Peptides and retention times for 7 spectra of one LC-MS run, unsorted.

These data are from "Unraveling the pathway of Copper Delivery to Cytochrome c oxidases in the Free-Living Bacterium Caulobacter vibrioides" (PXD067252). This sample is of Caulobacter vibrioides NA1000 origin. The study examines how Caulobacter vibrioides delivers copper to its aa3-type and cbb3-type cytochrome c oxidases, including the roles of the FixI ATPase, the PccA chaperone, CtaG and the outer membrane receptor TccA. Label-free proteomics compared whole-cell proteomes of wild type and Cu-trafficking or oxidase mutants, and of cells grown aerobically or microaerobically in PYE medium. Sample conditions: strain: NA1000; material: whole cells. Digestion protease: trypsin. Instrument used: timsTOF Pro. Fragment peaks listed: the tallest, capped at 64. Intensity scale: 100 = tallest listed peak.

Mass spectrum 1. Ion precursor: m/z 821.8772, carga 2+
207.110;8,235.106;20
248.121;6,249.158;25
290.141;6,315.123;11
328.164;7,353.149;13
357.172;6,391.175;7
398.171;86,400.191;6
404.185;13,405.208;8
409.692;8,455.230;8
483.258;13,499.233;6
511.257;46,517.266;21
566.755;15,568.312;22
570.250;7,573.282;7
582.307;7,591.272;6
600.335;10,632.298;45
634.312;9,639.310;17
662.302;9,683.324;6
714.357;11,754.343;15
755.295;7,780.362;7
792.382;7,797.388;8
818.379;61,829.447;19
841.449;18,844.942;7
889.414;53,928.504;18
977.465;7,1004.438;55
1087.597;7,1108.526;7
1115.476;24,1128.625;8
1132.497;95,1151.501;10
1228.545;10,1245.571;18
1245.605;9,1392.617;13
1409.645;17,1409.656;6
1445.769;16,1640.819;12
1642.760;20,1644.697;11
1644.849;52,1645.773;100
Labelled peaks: y2 at 290.141, y3 at 404.185, y4 at 517.266, y5 at 632.298, y6 at 818.379, y6++ at 409.692, y7 at 889.414, y8 at 1004.438, y9 at 1132.497, y9++ at 566.755, y10 at 1245.571, b2 at 235.106, b3 at 398.171, b4 at 511.257, b5 at 639.310, b6 at 754.343, y9-NH3 at 1115.476, y10-NH3 at 1228.545, a2 at 207.110, a4 at 483.258, internal-IQD at 357.172, internal-YIQ at 405.208
ID: AYYIQDAWDLNDR
Conf.: 0.99
RT (min): 38.4

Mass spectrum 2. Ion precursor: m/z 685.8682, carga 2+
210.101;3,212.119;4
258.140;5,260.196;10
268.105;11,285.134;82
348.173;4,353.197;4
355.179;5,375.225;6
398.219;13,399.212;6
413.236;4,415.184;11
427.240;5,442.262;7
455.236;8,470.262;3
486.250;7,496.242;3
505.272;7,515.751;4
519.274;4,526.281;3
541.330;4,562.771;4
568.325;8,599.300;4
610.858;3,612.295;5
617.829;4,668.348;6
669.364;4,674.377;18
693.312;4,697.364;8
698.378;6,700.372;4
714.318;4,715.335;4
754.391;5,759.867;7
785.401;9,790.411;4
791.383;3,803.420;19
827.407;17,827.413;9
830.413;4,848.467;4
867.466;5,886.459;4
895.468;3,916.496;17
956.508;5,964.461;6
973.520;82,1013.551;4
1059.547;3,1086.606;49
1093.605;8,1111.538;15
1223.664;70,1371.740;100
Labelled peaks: y2 at 260.196, y3 at 375.225, y6 at 674.377, y7 at 803.420, y8 at 916.496, y9 at 973.520, y10 at 1086.606, y11 at 1223.664, b2 at 285.134, b3 at 398.219, b4 at 455.236, b5 at 568.325, b6 at 697.364, b7 at 754.391, b8 at 867.466, b10 at 1111.538, y4-H2O at 486.250, y7-H2O at 785.401, y9-NH3 at 956.508, internal-IGLE at 413.236, internal-GIED at 415.184
ID: FHIGLEGIEDLK
Conf.: 0.99
RT (min): 39.4

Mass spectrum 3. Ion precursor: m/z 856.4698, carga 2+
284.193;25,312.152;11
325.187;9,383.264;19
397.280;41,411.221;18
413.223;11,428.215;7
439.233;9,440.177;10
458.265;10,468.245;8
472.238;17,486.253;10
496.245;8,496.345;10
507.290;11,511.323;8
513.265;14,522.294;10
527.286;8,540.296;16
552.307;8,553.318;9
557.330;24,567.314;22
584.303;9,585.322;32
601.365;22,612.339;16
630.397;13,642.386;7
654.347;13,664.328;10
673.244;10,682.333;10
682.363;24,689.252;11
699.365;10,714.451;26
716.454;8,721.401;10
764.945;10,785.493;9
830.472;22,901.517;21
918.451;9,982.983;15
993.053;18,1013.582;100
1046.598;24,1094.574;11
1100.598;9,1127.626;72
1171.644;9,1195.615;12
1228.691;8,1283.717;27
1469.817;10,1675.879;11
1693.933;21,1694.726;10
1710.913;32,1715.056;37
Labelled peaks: y5 at 601.365, y6 at 714.451, y7 at 785.493, y9 at 1013.582, y9++ at 507.290, y10 at 1127.626, y12 at 1283.717, y14 at 1469.817, b5 at 486.253, b6 at 585.322, b7 at 699.365, b3-H2O at 312.152, b4-H2O at 411.221, b5-H2O at 468.245, b6-H2O at 567.314, b7-NH3 at 682.333, b11-NH3 at 1094.574, a6 at 557.330, internal-PMAL at 413.223
ID: LESVGVNPMALEAIIR
Conf.: 0.99
Looks chimeric with: AAAVDLAAQAAETVLAAR/2 at m/z 856.47, with b5 at 428.215, b7 at 612.339, y6 at 630.397, y8 at 830.472, y12 at 1171.644
RT (min): 45.7

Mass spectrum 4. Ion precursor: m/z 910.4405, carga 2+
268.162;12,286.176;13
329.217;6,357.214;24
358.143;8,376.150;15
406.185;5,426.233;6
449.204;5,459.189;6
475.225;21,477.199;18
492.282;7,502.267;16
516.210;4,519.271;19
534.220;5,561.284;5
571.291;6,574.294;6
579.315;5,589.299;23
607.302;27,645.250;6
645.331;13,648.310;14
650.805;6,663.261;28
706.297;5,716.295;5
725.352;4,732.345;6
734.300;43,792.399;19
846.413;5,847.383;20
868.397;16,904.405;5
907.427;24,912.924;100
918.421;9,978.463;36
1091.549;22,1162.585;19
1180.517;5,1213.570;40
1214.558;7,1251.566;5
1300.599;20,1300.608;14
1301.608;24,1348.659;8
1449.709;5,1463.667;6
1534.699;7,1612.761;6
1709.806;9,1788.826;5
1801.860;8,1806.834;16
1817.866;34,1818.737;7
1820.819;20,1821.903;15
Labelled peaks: y3 at 406.185, y4 at 519.271, y5 at 648.310, y7 at 868.397, y10 at 1213.570, y11 at 1300.599, y11++ at 650.805, y12 at 1463.667, y12++ at 732.345, y13 at 1534.699, b3 at 286.176, b4 at 357.214, b6 at 607.302, b12 at 1301.608, b3-H2O at 268.162, b5-H2O at 502.267, b6-H2O at 589.299, a4 at 329.217, a6 at 579.315, internal-YSPT at 449.204
ID: ATIAYSPTFGYELC(+57.02)AR
Conf.: 0.99
RT (min): 38.7

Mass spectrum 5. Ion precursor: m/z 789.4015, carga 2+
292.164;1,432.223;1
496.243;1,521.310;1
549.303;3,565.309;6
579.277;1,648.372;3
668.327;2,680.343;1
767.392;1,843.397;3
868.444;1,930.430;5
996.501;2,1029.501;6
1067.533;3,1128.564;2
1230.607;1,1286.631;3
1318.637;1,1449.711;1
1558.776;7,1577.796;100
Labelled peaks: y4 at 565.309, y5 at 680.343, y6 at 843.397, y7 at 930.430, y8 at 1029.501, y9 at 1128.564, y11 at 1286.631, y12 at 1449.711, b2 at 292.164, b5 at 549.303, b6 at 648.372, b4-H2O at 432.223, a5 at 521.310, precursor at 1577.796
ID: KYGTVVSYDLNYR
Conf.: 0.99
RT (min): 30.6

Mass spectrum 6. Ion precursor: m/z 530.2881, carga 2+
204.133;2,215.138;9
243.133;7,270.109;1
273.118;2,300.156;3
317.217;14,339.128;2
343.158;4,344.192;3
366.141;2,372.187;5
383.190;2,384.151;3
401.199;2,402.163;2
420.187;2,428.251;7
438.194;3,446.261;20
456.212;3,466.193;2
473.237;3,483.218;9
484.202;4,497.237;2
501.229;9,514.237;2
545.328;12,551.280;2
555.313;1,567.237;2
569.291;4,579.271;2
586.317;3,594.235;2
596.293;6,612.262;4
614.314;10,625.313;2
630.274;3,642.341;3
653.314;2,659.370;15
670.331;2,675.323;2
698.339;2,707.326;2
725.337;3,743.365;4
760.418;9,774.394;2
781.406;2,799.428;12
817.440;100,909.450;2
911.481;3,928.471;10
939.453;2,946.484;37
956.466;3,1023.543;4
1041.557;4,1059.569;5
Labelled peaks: y2 at 204.133, y3 at 317.217, y4 at 446.261, y5 at 545.328, y6 at 659.370, y7 at 760.418, y8 at 817.440, y9 at 946.484, b2 at 243.133, b3 at 300.156, b4 at 401.199, b6 at 614.314, b7 at 743.365, y4-H2O at 428.251, y6-NH3 at 642.341, y8-H2O at 799.428, y9-H2O at 928.471, b4-H2O at 383.190, b5-H2O at 497.237, b7-H2O at 725.337, a2 at 215.138, a6 at 586.317, precursor at 1059.569, internal-GTN at 273.118, internal-NVE at 343.158, internal-GTNV at 372.187, internal-EGTN at 402.163
ID: LEGTNVELGK
Conf.: 0.99
RT (min): 24.4

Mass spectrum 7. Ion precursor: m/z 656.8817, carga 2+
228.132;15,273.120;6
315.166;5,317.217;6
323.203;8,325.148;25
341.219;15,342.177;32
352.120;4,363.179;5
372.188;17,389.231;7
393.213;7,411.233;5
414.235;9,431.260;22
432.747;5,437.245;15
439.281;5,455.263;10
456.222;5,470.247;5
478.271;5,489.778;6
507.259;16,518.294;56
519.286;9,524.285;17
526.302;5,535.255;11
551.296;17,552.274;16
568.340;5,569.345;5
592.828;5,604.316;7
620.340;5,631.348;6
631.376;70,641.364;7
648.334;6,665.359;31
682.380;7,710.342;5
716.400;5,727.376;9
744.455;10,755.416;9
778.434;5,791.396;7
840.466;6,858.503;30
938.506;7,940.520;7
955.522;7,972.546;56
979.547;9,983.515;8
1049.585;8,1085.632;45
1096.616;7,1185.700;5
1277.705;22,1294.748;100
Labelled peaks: y3 at 317.217, y4 at 431.260, y5 at 518.294, y6 at 631.376, y7 at 744.455, y8 at 858.503, y9 at 972.546, y10 at 1085.632, b2 at 228.132, b3 at 341.219, b4 at 455.263, b6 at 682.380, y4-NH3 at 414.235, y9-NH3 at 955.522, y9-NH3++ at 478.271, b3-H2O at 323.203, b4-H2O at 437.245, b5-H2O at 551.296, b5-NH3 at 552.274, b6-NH3 at 665.359, b7-NH3 at 778.434, b10-H2O at 1049.585, internal-SNA at 273.120, internal-ISN at 315.166, internal-LNN at 342.177, internal-SNAV at 372.188
ID: QVLNNLISNAVK
Conf.: 0.99
RT (min): 37.2